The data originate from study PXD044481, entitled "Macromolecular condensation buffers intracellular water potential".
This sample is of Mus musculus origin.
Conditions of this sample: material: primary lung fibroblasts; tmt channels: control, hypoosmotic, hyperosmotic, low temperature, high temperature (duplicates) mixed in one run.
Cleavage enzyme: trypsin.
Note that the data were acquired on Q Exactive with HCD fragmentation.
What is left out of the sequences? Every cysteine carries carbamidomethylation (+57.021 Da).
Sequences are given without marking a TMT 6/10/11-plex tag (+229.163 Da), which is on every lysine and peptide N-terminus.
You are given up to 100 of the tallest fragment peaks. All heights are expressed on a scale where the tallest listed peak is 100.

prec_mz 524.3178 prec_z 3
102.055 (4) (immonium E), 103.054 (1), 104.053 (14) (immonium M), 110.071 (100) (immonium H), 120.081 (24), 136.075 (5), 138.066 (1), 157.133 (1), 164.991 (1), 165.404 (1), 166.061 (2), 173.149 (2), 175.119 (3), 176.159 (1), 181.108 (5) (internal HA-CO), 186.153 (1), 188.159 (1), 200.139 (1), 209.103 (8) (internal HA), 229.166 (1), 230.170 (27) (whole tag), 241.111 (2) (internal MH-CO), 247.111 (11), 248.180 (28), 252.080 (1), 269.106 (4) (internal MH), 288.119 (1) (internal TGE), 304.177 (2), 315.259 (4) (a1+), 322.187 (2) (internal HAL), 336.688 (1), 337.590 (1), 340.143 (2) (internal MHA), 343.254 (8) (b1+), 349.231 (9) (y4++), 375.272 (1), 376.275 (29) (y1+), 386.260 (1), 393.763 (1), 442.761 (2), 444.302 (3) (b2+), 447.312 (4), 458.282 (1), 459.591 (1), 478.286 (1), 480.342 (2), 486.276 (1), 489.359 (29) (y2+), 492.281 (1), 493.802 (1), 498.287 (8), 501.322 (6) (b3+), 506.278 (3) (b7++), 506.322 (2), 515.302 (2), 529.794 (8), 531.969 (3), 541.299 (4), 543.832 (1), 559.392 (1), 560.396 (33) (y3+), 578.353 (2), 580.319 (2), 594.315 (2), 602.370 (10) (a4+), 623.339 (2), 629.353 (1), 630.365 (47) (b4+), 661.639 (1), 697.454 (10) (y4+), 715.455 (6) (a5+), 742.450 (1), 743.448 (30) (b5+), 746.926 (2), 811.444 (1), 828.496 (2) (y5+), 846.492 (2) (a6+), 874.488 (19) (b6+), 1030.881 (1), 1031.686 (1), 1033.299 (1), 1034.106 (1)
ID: ITGEIMHALK (confidence 99%)
Modified residues: only the fixed ones
Molecular formula: C65[13C]8H125N15[15N]2O18S
Calculated mass: 1569.9318 Da
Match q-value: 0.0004
Protein: PDZ and LIM domain protein 7 (Pdlim7, Q3TJD7)
Neutral mass: 1569.932 Da
Stretches of unproven order: none